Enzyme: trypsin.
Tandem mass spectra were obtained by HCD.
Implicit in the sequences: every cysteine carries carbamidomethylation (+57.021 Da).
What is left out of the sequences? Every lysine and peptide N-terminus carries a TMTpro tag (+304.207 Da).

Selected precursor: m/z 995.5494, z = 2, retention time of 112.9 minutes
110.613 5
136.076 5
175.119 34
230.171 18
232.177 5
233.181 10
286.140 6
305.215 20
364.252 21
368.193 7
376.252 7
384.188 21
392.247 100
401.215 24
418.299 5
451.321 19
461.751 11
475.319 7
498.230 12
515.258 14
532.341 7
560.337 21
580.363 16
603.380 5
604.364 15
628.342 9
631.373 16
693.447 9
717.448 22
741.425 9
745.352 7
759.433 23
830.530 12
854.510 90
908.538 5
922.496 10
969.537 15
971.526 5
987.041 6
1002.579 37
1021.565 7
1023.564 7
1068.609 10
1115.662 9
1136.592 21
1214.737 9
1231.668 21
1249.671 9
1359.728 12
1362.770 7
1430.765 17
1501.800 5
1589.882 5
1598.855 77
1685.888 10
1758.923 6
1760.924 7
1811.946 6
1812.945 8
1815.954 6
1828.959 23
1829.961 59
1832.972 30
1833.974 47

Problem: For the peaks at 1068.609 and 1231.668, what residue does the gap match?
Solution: The spacing comes out at 163.059. That corresponds to tyrosine (Y), residue mass 163.063.

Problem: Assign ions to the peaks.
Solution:
- 136.076: Y immonium
- 175.119: y1
- 305.215: cleaved tag
- 364.252: a1
- 368.193: int. PAAQ
- 384.188: y3-NH3
- 392.247: b1
- 401.215: y3
- 498.230: y4-NH3
- 515.258: y4
- 532.341: a3
- 560.337: b3
- 603.380: a4
- 628.342: y5
- 631.373: b4
- 741.425: y6
- 759.433: b5
- 854.510: y7
- 922.496: b6
- 969.537: y8
- 987.041: prec-NH3++
- 1021.565: b7
- 1068.609: y9
- 1136.592: b8
- 1231.668: y10
- 1249.671: b9
- 1359.728: y11
- 1362.770: b10
- 1430.765: y12
- 1501.800: y13
- 1589.882: b12
- 1598.855: y14

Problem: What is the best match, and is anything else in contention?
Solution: SPAAQYVDLLLNPER (prob. 99%)

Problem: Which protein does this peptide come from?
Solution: ERO1-like protein beta (ERO1B, Q86YB8, Homo sapiens), residues 172 to 186.

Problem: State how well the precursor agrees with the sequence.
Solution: Taking 995.5501 as the calculated m/z, the error equals -0.7 ppm.

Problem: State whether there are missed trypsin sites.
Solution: It has none.